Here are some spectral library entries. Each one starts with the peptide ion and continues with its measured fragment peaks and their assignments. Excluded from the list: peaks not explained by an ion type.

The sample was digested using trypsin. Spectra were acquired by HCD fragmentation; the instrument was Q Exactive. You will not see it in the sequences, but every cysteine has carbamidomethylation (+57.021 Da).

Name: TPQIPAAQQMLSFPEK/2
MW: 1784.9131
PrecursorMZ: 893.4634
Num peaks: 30
101.071 473 Q immonium
147.113 36 y(1)
171.113 70 a(2)
199.107 60 b(2)
214.155 79 internal QI-CO
226.119 159 internal PQ
242.150 39 internal QI
309.157 66 b(3)-H2O
327.167 364 b(3)
339.202 80 internal PQI
373.209 158 y(3)
412.256 196 a(4)
422.241 64 b(4)-H2O
440.251 333 b(4)
496.252 32 internal PAAQQ
520.280 50 y(4)
607.310 62 y(5)
627.292 36 internal PAAQQM
673.842 124 y(12) 2+
720.395 42 y(6)
730.383 24 y(13) 2+
851.425 42 y(7)
979.488 39 y(8)
1107.546 32 y(9)
1178.591 49 y(10)
1249.622 43 y(11)
1328.663 23 y(12)-H2O
1346.680 999 y(12)
1459.766 63 y(13)
1587.833 27 y(14)
Reliability: 99%